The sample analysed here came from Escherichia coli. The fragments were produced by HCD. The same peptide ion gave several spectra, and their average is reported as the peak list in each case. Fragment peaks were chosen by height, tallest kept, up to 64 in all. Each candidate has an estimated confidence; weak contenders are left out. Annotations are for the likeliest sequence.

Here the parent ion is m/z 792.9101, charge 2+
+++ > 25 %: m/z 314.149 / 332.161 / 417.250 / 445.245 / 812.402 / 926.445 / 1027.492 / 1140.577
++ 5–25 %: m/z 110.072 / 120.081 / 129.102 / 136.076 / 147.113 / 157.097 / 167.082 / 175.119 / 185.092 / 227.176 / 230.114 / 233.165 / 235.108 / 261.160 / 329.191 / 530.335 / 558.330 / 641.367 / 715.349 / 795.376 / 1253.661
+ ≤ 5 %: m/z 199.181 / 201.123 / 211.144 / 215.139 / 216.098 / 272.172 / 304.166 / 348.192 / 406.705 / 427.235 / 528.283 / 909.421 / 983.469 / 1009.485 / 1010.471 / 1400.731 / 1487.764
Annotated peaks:
175.119 y1 +R
272.172 y2 +P
329.191 y3 +G
715.349 y7
812.402 y8 +P
406.705 y8++
926.445 y9 +N
1027.492 y10 +T
1140.577 y11 +I
1253.661 y12 +L
1400.731 y13 +F
1487.764 y14 +S
185.092 b2 +PS
332.161 b3 +F
445.245 b4 +L
558.330 b5 +I
795.376 y8-NH3
909.421 y9-NH3
1009.485 y10-H2O
1010.471 y10-NH3
167.082 b2-H2O
314.149 b3-H2O
427.235 b4-H2O
641.367 b6-H2O
157.097 a2
304.166 a3
417.250 a4
530.335 a5
199.181 int(LI-CO)
215.139 int(IT)
216.098 int(TN)
227.176 int(LI)
233.165 int(FL-CO)
235.108 int(SF)
261.160 int(FL)
348.192 int(SFL)
120.081 imm(F)
Call: PSFLITNPGSNQGPR
Probability correct: 99%
Modifications: none; Formula: C69H109N21O22; Bond coverage: 11 of 14; From protein: Alkyl hydroperoxide reductase subunit F (ahpF, P35340); Residues the ladder does not order: G9-Q12